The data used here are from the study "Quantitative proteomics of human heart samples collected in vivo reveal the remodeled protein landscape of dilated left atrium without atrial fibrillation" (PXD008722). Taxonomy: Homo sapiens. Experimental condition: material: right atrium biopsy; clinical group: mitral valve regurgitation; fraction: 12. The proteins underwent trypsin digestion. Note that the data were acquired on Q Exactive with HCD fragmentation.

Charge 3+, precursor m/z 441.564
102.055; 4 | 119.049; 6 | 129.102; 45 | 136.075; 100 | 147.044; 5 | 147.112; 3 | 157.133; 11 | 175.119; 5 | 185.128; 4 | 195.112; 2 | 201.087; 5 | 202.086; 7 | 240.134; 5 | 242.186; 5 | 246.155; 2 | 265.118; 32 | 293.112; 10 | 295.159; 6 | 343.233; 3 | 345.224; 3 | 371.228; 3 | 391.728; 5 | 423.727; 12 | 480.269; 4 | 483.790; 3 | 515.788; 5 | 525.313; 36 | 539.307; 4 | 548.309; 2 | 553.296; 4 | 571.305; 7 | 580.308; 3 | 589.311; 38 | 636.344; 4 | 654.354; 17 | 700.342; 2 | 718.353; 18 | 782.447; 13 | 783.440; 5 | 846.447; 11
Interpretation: YEALKEPM[Oxidation]VAR (prob. 99%)
Modified residues: oxidation on M8; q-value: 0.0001; Protein match: Spectrin alpha chain, non-erythrocytic 1 (SPTAN1, Q13813); Protein's organism: Homo sapiens; Order not fixed by the main ion series: P7-M8
Fragment ions: 175.119 (y1), 246.155 (y2), 345.224 (y3), 589.311 (y5), 295.159 (y5^2), 718.353 (y6), 846.447 (y7), 423.727 (y7^2), 480.269 (y8^2), 515.788 (y9^2), 580.308 (y10^2), 293.112 (b2), 525.313 (y5-CH4SO), 654.354 (y6-CH4SO), 700.342 (y6-H2O), 782.447 (y7-CH4SO), 391.728 (y7-CH4SO^2), 483.790 (y9-CH4SO^2), 548.309 (y10-CH4SO^2), 571.305 (y10-H2O^2), 265.118 (a2), 157.133 (AL-CO internal), 185.128 (AL internal), 201.087 (EA internal), 242.186 (LK internal), 371.228 (LKE internal), 102.055 (imm(E)), 136.075 (imm(Y))